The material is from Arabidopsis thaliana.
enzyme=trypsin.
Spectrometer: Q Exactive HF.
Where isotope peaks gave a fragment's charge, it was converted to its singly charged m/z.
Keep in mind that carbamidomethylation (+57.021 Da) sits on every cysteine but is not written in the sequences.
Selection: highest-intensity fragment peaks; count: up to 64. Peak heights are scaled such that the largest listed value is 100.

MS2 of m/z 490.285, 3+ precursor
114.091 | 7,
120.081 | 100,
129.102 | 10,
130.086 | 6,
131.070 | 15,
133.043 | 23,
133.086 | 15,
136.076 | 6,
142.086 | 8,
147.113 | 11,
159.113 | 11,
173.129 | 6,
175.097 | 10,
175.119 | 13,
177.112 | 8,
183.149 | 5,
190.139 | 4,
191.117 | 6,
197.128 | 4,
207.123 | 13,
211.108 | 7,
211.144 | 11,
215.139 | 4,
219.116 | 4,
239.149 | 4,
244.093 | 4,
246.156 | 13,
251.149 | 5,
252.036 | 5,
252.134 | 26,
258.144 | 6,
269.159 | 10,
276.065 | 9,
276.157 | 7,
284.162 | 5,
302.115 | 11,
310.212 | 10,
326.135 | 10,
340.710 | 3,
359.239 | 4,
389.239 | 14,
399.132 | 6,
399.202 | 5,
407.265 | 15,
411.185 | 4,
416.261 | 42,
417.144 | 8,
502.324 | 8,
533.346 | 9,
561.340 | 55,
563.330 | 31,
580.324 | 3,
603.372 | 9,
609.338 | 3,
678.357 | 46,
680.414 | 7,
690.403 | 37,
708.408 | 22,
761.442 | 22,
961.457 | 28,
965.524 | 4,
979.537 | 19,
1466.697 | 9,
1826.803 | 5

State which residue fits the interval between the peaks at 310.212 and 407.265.
Delta = 97.053; match: proline (P) (residue mass 97.053).

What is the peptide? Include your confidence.
PLVPPGFASTILEK
Reliability: very high

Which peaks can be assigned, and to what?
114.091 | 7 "unknown",
120.081 | 100 "Imm-F",
129.102 | 10 "y1-18",
130.086 | 6 "y1-17",
131.070 | 15 "unknown",
133.043 | 23 "unknown",
133.086 | 15 "unknown",
136.076 | 6 "unknown",
142.086 | 8 "unknown",
147.113 | 11 "y1",
159.113 | 11 "unknown",
173.129 | 6 "unknown",
175.097 | 10 "unknown",
175.119 | 13 "unknown",
177.112 | 8 "unknown",
183.149 | 5 "a2",
190.139 | 4 "unknown",
191.117 | 6 "unknown",
197.128 | 4 "internal VP",
207.123 | 13 "unknown",
211.108 | 7 "unknown",
211.144 | 11 "b2",
215.139 | 4 "internal TI",
219.116 | 4 "unknown",
239.149 | 4 "unknown",
244.093 | 4 "unknown",
246.156 | 13 "unknown",
251.149 | 5 "unknown",
252.036 | 5 "unknown",
252.134 | 26 "internal PPG",
258.144 | 6 "y2-18",
269.159 | 10 "unknown",
276.065 | 9 "unknown",
276.157 | 7 "y2",
284.162 | 5 "unknown",
302.115 | 11 "unknown",
310.212 | 10 "b3",
326.135 | 10 "unknown",
340.710 | 3 "unknown",
359.239 | 4 "unknown",
389.239 | 14 "y3",
399.132 | 6 "unknown",
399.202 | 5 "internal PPGF",
407.265 | 15 "b4",
411.185 | 4 "unknown",
416.261 | 42 "unknown",
417.144 | 8 "unknown",
502.324 | 8 "y4",
533.346 | 9 "a6",
561.340 | 55 "b6",
563.330 | 31 "unknown",
580.324 | 3 "y11^2",
603.372 | 9 "y5",
609.338 | 3 "unknown",
678.357 | 46 "unknown",
680.414 | 7 "a7",
690.403 | 37 "y6",
708.408 | 22 "b7",
761.442 | 22 "y7",
961.457 | 28 "unknown",
965.524 | 4 "y9",
979.537 | 19 "unknown",
1466.697 | 9 "unknown",
1826.803 | 5 "unknown"